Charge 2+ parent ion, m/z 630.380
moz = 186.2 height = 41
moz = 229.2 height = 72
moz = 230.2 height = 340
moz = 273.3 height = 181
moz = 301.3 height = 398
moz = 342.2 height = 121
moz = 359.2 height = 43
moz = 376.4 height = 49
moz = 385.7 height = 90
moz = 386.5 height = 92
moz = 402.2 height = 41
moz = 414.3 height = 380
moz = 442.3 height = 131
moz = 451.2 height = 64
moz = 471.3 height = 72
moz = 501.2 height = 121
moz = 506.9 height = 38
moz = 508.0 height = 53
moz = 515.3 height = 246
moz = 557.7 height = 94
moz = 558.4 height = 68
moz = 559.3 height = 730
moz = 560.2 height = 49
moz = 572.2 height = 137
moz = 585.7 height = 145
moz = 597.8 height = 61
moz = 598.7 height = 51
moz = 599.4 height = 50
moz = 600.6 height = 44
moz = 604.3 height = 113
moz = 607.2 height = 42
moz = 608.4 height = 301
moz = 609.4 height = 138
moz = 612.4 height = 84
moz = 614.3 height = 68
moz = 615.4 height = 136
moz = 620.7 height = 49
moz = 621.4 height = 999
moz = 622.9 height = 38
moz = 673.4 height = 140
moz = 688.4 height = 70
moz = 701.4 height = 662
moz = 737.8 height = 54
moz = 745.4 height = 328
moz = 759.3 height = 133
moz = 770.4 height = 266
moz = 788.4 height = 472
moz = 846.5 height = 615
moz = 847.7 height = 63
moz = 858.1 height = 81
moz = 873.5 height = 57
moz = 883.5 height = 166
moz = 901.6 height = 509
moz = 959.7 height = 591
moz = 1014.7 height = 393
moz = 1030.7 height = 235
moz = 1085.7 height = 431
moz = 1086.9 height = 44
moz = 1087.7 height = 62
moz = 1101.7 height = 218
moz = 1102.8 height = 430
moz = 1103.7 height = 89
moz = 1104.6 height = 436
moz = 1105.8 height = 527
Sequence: [TMT6plex]-ALTGESILAR
Match probability: 99%
Runners-up: nothing close
Calculated monoisotopic mass: 1258.7448 Da | Intensity explained: 61% | Cleavages seen: 9 of 9 | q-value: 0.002 | From protein: DEAD-box ATP-dependent RNA helicase 6 (PAPYR_4172, A0ABQ8UKN7) | Residues: 129-138 | Species: Paratrimastix pyriformis | Precursor neutral mass: 1258.745 Da | Termini: one end was not made by the enzyme | Order not shown by the fragments: none
Fragment ions: y2-NH3 at 229.2 | a1 at 273.3 | b1 at 301.3 | y3-NH3 at 342.2 | y3 at 359.2 | a2 at 386.5 | b2 at 414.3 | y9-H2O++ at 471.3 | b3 at 515.3 | y5 at 559.3 | y5 13C at 560.2 | precursor-H2O++ at 621.4 | y6 at 688.4 | b5 at 701.4 | y7 at 745.4 | b6-H2O at 770.4 | b6 at 788.4 | y8 at 846.5 | a7 at 873.5 | b7-H2O at 883.5 | b7 at 901.6 | y9 at 959.7 | b8 at 1014.7 | b9 at 1085.7 | b9 13C at 1086.9

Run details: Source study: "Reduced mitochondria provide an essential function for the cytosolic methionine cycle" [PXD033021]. Species: Paratrimastix pyriformis. The digestion used trypsin. The mass spectrometer used was Orbitrap Fusion, with CID as the fragmentation method. The fragment scans are low resolution (about ±0.5 m/z).